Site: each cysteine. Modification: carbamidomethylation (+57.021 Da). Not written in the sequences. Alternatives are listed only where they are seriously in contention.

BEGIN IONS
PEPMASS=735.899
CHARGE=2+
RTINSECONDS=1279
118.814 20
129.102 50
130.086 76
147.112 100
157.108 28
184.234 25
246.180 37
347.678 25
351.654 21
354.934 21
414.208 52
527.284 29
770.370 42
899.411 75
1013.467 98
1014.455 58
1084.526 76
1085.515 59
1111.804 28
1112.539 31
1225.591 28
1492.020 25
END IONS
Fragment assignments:
147.112 → y1 +K
246.180 → y2 +V
414.208 → b3 +RQE
527.284 → b4 +I
770.370 → b6 +NE
899.411 → b7 +E
1013.467 → b8 +N
1112.539 → b9 +V
1225.591 → b10 +I
129.102 → y1-H2O
130.086 → y1-NH3
1084.526 → a9
Shortlist:
1. RQEINEENVIVK (99%)
Formula: C62H107N19O22
Theoretical neutral mass: 1469.7838 Da
Cleavages seen: 8 of 11

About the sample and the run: Proteins were digested with trypsin. MS2 fragmentation method: HCD.